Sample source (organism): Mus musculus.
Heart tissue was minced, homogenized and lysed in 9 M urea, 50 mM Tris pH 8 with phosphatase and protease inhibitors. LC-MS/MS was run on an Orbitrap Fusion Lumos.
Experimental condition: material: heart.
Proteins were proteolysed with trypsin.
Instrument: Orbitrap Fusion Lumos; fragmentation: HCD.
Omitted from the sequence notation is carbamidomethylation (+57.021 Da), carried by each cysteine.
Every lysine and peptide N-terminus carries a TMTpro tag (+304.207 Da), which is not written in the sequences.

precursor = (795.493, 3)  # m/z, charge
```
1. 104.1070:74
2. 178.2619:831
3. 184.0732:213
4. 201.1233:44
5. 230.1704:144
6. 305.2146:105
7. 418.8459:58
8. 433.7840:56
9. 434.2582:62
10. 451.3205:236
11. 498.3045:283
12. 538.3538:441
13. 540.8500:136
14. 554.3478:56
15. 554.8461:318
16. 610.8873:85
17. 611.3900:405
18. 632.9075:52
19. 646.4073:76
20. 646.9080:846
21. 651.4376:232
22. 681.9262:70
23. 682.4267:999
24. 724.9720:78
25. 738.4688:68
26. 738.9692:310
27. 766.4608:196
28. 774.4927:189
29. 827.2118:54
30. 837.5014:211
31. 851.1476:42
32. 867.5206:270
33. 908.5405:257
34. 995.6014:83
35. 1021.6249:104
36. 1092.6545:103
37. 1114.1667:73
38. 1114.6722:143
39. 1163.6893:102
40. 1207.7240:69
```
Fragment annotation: 451.3205 = y1 +K; 538.3538 = y2 +S; 651.4376 = y3 +L; 766.4608 = y4 +D; 837.5014 = y5 +A; 908.5405 = y6 +A; 1021.6249 = y7 +I; 1092.6545 = y8 +A; 1163.6893 = y9 +A; 434.2582 = b1 +E; 433.7840 = b2++ +K; 995.6014 = b3 +E; 498.3045 = b3++; 554.8461 = b4++ +I; 611.3900 = b5++ +L; 646.9080 = b6++ +A; 682.4267 = b7++ +A; 738.9692 = b8++ +I; 774.4927 = b9++ +A; 867.5206 = b11++ +AD; 201.1233 = internal LS; 305.2146 = intact tag
Shortlist: {"EKEILAAIAADLSK": 0.99}
Modifications: only the fixed ones; Formula: C89[13C]21H189N19[15N]6O31; Matched intensity: 72%; Cleavages seen: 13 of 13; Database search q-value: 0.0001